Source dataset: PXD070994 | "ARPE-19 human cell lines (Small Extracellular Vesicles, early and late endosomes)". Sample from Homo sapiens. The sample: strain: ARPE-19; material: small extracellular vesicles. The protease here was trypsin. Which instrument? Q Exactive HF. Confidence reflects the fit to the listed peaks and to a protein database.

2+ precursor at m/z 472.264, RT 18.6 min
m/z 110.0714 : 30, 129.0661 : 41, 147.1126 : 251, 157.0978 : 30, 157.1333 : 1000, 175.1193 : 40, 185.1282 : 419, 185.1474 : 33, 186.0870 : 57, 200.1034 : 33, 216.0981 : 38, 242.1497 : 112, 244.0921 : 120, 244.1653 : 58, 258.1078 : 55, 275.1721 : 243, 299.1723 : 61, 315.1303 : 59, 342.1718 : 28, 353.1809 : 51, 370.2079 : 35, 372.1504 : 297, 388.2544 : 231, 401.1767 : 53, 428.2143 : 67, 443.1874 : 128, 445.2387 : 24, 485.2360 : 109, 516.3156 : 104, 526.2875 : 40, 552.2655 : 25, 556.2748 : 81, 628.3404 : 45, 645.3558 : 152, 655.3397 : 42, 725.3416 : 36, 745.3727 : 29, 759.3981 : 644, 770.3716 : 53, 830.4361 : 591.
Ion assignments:
147.1126 → y1
275.1721 → y2
388.2544 → y3
516.3156 → y4
645.3558 → y5
759.3981 → y6
830.4361 → y7
185.1282 → b2
299.1723 → b3
428.2143 → b4
556.2748 → b5
157.1333 → a2
186.0870 → AN internal
216.0981 → NE-CO internal
242.1497 → QI internal
244.0921 → NE internal
258.1078 → EQ internal
315.1303 → ANE internal
370.2079 → QIQ internal
372.1504 → NEQ internal
443.1874 → ANEQ internal
485.2360 → NEQI internal
ID: LANEQIQK, probability 0.99
Modifications: none; Calculated monoisotopic mass: 942.5134 Da; Intensity explained: 88%; Organism: Homo sapiens